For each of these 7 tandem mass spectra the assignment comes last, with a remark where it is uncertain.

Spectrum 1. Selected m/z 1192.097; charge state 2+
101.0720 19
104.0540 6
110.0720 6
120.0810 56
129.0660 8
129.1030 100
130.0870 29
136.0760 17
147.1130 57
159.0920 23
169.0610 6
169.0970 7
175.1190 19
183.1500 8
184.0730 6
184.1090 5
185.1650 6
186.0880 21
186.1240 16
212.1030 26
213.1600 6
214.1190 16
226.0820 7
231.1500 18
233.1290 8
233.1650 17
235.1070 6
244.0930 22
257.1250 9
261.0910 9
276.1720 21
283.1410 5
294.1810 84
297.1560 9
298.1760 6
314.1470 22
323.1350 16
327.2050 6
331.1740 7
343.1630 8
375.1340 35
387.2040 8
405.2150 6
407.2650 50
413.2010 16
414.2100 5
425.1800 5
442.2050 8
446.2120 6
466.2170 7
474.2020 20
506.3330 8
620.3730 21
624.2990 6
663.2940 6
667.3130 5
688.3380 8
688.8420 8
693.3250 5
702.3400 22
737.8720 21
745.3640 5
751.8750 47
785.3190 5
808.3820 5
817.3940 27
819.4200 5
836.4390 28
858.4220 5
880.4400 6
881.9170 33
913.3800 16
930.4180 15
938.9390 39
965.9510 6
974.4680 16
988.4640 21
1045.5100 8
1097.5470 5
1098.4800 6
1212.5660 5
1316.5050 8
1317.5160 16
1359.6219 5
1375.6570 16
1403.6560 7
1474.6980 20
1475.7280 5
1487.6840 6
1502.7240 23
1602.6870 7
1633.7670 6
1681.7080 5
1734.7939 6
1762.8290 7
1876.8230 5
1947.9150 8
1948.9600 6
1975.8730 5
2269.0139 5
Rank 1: KFEFQRPYGSYVMENVLFK picked at isotope +1 (confidence 99%)
Peak annotations: {"147.1130": "y1 +K", "294.1810": "y2 +F", "407.2650": "y3 +L", "506.3330": "y4 +V", "620.3730": "y5 +N", "276.1720": "b2 +KF", "405.2150": "b3 +E", "836.4390": "b6 +FQR", "1403.6560": "b11", "702.3400": "b11++", "1502.7240": "b12 +V", "751.8750": "b12++", "1633.7670": "b13 +M", "817.3940": "b13++", "1762.8290": "b14 +E", "881.9170": "b14++", "938.9390": "b15++ +N", "988.4640": "b16++ +V", "129.1030": "y1-H2O", "130.0870": "y1-NH3", "1045.5100": "y17-NH3++", "387.2040": "b3-H2O", "819.4200": "b6-NH3", "693.3250": "b11-H2O++", "808.3820": "b13-H2O++", "930.4180": "b15-NH3++", "185.1650": "int. VL-CO", "186.1240": "int. NV-CO", "213.1600": "int. VL", "214.1190": "int. NV", "226.0820": "int. EN-H2O", "244.0930": "int. EN", "261.0910": "int. ME", "327.2050": "int. NVL", "343.1630": "int. ENV", "375.1340": "int. MEN", "474.2020": "int. VMEN", "667.3130": "int. PYGSYV", "101.0720": "Q immonium", "104.0540": "M immonium", "120.0810": "F immonium", "136.0760": "Y immonium"}

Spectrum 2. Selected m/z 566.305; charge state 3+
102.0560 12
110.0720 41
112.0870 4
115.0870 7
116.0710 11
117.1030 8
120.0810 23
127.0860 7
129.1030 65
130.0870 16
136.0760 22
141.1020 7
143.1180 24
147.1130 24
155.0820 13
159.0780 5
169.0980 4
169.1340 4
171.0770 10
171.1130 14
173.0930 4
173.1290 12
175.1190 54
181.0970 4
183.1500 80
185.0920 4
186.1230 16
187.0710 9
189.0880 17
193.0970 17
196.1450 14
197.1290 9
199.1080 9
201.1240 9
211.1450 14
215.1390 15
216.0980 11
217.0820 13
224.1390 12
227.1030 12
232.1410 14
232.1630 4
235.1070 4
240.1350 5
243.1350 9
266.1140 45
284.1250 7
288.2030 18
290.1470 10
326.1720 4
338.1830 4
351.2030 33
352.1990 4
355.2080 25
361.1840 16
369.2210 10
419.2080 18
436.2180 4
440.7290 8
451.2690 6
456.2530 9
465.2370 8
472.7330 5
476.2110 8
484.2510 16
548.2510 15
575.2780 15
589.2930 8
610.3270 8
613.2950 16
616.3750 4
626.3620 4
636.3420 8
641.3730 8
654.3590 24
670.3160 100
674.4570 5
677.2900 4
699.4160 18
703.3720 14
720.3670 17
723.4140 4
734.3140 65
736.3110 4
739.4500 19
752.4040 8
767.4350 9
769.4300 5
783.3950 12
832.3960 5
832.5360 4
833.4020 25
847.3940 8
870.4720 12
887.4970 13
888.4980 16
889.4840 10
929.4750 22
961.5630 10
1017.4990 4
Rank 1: ALRDPTIPEKVDEGR picked at isotope +1 (confidence 90%)
Peak annotations: {"175.1190": "y1 +R", "232.1410": "y2 +G", "361.1840": "y3 +E", "181.0970": "y3++", "476.2110": "y4 +D", "575.2780": "y5 +V", "703.3720": "y6 +K", "929.4750": "y8 +PE", "465.2370": "y8++", "456.2530": "b4", "654.3590": "b6 +PT", "767.4350": "b7 +I", "636.3420": "b6-H2O", "752.4040": "b14-H2O++", "626.3620": "a6", "739.4500": "a7", "102.0560": "E immonium", "112.0870": "R-NH3 immonium"}

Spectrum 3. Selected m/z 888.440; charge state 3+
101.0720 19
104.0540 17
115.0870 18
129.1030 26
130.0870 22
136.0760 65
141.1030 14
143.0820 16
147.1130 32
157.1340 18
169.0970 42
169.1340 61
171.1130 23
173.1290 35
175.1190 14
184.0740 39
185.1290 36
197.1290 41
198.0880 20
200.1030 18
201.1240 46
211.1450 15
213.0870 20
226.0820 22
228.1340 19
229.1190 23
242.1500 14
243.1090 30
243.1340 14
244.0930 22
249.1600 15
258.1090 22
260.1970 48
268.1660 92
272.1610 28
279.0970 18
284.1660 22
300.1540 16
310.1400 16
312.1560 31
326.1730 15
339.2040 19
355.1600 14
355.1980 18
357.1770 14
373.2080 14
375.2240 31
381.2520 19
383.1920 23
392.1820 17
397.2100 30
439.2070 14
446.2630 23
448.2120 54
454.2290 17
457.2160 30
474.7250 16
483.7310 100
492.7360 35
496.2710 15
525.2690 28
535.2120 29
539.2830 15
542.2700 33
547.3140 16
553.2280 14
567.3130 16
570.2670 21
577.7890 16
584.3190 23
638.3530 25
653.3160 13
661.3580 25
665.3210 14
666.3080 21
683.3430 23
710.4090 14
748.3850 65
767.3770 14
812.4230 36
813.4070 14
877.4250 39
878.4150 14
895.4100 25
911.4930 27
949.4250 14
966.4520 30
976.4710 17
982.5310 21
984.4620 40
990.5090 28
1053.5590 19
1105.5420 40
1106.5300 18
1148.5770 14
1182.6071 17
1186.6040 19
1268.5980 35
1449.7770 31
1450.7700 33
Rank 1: QNPSE[+14.0157]LETAVAGALYDLESNTADLK (confidence 85%)
Peak annotations: {"147.1130": "y1 +K", "260.1970": "y2 +L", "375.2240": "y3 +D", "446.2630": "y4 +A", "547.3140": "y5 +T", "661.3580": "y6 +N", "748.3850": "y7 +S", "877.4250": "y8 +E", "990.5090": "y9 +L", "1105.5420": "y10 +D", "1268.5980": "y11 +Y", "243.1090": "b2 +QN", "683.3430": "b6", "984.4620": "b9 +ETA", "129.1030": "y1-H2O", "130.0870": "y1-NH3", "226.0820": "b2-NH3", "553.2280": "b5-NH3", "665.3210": "b6-H2O", "666.3080": "b6-NH3", "895.4100": "b8-H2O", "966.4520": "b9-H2O", "101.0720": "a1", "200.1030": "int. AGA", "228.1340": "int. VAG", "242.1500": "int. AVA", "272.1610": "int. TAV", "300.1540": "int. ADL", "392.1820": "int. LYD", "136.0760": "Y immonium"}

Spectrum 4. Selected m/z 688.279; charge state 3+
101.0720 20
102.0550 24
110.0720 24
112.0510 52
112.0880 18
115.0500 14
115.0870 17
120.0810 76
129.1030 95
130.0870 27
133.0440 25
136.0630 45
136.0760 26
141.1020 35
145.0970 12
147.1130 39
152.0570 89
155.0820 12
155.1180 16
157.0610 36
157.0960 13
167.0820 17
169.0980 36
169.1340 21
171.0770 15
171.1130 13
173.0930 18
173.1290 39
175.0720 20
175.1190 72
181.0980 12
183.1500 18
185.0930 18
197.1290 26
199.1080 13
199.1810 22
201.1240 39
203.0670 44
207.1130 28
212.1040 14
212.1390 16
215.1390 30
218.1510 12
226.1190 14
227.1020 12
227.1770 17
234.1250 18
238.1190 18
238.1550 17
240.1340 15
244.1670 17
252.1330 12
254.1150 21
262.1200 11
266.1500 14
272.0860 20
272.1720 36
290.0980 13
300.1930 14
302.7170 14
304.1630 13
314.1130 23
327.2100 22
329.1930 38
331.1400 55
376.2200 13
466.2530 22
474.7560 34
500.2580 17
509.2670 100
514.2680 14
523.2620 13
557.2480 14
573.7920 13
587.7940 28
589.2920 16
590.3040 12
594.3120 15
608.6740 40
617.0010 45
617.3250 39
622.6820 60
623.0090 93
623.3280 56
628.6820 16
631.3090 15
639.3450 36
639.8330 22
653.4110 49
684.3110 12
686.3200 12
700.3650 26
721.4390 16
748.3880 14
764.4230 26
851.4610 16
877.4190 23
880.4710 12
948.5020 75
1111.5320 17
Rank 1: SDSFTS[+79.9663]ISS[+79.9663]IEDEKASAK picked at isotope +1 (confidence 20%); alternatively SDSFTS[+79.9663]IS[+79.9663]SIEDEKASAK picked at isotope +1 (confidence 20%); alternatively SDSFT[+79.9663]SIS[+79.9663]SIEDEKASAK picked at isotope +1 (confidence 15%); alternatively SDSFT[+79.9663]SISS[+79.9663]IEDEKASAK picked at isotope +1 (confidence 10%)
Same sequence; the site is what is uncertain.
Peak annotations, assuming the first: {"147.1130": "y1 +K", "218.1510": "y2 +A", "376.2200": "y4 +AS", "748.3880": "y7 +DEK", "877.4190": "y8 +E", "203.0670": "b2 +SD", "290.0980": "b3 +S", "129.1030": "y1-H2O", "130.0870": "y1-NH3", "201.1240": "y2-NH3", "573.7920": "y11-H3PO4++", "272.0860": "b3-H2O", "175.0720": "a2", "102.0550": "E immonium", "120.0810": "F immonium"}

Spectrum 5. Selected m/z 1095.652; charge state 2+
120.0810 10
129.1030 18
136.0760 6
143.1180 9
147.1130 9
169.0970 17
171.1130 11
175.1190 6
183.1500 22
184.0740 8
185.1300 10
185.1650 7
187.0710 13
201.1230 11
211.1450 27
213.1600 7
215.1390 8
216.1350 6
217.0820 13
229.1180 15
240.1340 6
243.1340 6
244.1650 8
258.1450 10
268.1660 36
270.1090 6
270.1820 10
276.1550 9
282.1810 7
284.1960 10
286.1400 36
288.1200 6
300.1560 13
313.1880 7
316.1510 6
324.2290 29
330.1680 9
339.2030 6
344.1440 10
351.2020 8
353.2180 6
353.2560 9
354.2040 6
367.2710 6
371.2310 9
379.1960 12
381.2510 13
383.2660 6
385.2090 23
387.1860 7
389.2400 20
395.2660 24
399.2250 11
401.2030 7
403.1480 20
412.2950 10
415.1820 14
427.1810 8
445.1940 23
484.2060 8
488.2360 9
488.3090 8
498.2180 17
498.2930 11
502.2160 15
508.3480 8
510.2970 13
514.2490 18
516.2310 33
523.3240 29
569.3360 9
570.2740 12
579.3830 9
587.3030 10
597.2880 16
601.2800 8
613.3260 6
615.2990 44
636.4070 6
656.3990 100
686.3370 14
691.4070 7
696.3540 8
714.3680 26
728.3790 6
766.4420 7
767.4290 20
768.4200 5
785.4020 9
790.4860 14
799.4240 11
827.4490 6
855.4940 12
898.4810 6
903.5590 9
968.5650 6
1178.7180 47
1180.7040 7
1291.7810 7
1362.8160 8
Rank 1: TDIDAVVIALPILAQPAVIEK picked at isotope +1 (confidence 99%)
Peak annotations: {"147.1130": "y1 +K", "276.1550": "y2 +E", "389.2400": "y3 +I", "488.3090": "y4 +V", "656.3990": "y6 +PA", "855.4940": "y8 +AQ", "1178.7180": "y11 +PIL", "217.0820": "b2 +TD", "330.1680": "b3 +I", "445.1940": "b4 +D", "516.2310": "b5 +A", "615.2990": "b6 +V", "714.3680": "b7 +V", "827.4490": "b8 +I", "898.4810": "b9 +A", "129.1030": "y1-H2O", "258.1450": "y2-H2O", "371.2310": "y3-H2O", "766.4420": "y7-H2O", "767.4290": "y7-NH3", "427.1810": "b4-H2O", "498.2180": "b5-H2O", "597.2880": "b6-H2O", "696.3540": "b7-H2O", "488.2360": "a5", "587.3030": "a6", "268.1660": "int. PAV", "270.1820": "int. AVV", "282.1810": "int. ALP", "284.1960": "int. VIA", "286.1400": "int. DAV", "300.1560": "int. IDA", "313.1880": "int. LAQ", "324.2290": "int. LPI", "344.1440": "int. DID", "381.2510": "int. PAVI", "383.2660": "int. AVVI", "385.2090": "int. DAVV", "395.2660": "int. IALP", "399.2250": "int. IDAV", "415.1820": "int. DIDA", "523.3240": "int. PILAQ"}

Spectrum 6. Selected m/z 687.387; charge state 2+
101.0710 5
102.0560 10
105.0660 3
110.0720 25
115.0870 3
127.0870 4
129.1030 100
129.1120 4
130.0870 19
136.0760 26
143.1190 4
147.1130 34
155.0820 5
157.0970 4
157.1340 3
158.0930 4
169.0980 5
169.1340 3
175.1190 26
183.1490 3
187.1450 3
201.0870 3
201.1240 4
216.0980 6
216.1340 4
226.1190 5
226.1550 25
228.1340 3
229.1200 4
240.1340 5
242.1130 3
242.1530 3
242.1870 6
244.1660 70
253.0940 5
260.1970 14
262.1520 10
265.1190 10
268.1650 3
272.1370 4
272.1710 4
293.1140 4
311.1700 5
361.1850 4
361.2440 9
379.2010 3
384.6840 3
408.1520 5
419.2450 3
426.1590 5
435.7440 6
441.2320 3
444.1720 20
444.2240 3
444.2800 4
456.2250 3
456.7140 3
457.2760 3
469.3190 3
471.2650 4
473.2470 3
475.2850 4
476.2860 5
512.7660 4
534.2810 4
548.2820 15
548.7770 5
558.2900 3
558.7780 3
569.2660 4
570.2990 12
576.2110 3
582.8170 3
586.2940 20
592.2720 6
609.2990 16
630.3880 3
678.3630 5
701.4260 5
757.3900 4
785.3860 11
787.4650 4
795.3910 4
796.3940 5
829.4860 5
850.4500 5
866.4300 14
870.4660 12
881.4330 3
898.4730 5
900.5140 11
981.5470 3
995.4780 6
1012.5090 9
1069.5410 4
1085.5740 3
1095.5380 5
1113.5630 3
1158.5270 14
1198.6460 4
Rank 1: RDKADQALNTLK picked at isotope +1 (confidence 99%)
Peak annotations: {"147.1130": "y1 +K", "260.1970": "y2 +L", "361.2440": "y3 +T", "475.2850": "y4 +N", "787.4650": "y7 +QAL", "272.1370": "b2 +RD", "471.2650": "b4 +KA", "586.2940": "b5 +D", "785.3860": "b7 +QA", "898.4730": "b8 +L", "1012.5090": "b9 +N", "1113.5630": "b10 +T", "129.1030": "y1-H2O", "130.0870": "y1-NH3", "242.1870": "y2-H2O", "457.2760": "y4-H2O", "1198.6460": "y11-H2O", "569.2660": "b5-NH3", "384.6840": "b7-NH3++", "881.4330": "b8-NH3", "441.2320": "b8-NH3++", "995.4780": "b9-NH3", "1095.5380": "b10-H2O", "548.2820": "b10-H2O++", "548.7770": "b10-NH3++", "129.1120": "a1", "757.3900": "a7", "1085.5740": "a10", "678.3630": "parent-NH3++", "101.0710": "Q immonium"}

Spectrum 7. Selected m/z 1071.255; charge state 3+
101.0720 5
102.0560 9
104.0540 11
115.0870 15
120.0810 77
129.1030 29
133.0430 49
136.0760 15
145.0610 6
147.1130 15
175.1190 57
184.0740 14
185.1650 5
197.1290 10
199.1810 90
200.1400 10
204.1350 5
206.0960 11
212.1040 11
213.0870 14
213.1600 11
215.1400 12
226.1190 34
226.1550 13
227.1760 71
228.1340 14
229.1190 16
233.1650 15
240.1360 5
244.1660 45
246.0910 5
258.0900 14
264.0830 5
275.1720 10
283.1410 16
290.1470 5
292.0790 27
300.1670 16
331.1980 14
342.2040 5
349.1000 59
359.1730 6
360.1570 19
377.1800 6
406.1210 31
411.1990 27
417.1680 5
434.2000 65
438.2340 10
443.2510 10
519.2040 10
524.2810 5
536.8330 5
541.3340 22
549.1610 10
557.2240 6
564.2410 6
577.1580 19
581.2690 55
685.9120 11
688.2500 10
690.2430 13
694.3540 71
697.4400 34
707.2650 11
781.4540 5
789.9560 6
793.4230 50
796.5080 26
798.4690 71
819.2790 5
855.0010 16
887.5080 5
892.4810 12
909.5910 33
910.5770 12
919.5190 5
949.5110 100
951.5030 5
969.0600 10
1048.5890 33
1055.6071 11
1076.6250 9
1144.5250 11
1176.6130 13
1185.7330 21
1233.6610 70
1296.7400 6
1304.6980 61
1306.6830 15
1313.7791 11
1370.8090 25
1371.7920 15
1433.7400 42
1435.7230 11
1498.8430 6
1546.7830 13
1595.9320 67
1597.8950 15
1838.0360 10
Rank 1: LLFGSGNNQETLVELPQGQLYLVRPLSPK picked at isotope +1 (confidence 60%); alternatively LLFGSGN[+0.9840]NQETLVELPQGQLYLVRPLSPK (confidence 20%); alternatively LLFGSGNN[+0.9840]QETLVELPQGQLYLVRPLSPK (confidence 15%)
The extra dalton could be deamidation or an isotope peak.
Peak annotations, assuming the first: {"147.1130": "y1 +K", "244.1660": "y2 +P", "331.1980": "y3 +S", "541.3340": "y5 +PL", "697.4400": "y6 +R", "796.5080": "y7 +V", "909.5910": "y8 +L", "536.8330": "y9++ +Y", "1185.7330": "y10 +L", "1313.7791": "y11 +Q", "1370.8090": "y12 +G", "685.9120": "y12++", "1595.9320": "y14 +PQ", "798.4690": "y14++", "855.0010": "y15++ +L", "1838.0360": "y16 +E", "919.5190": "y16++", "969.0600": "y17++ +V", "227.1760": "b2 +LL", "129.1030": "y1-H2O", "226.1550": "y2-H2O", "1055.6071": "y9-NH3", "789.9560": "y14-NH3++", "1144.5250": "b11-NH3", "199.1810": "a2", "283.1410": "int. PQG", "342.2040": "int. LVE", "411.1990": "int. PQGQ", "443.2510": "int. ETLV", "524.2810": "int. PQGQL", "101.0720": "Q immonium", "102.0560": "E immonium", "120.0810": "F immonium", "136.0760": "Y immonium"}

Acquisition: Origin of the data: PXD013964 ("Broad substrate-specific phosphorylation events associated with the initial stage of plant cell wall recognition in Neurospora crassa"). The sample was sourced from Neurospora crassa. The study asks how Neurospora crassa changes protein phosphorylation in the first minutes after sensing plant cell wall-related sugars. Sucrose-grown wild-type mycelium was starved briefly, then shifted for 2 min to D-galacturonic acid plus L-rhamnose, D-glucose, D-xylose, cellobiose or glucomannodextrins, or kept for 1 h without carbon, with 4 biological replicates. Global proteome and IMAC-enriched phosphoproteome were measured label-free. Cleavage enzyme: trypsin. For these measurements the instrument was Q Exactive.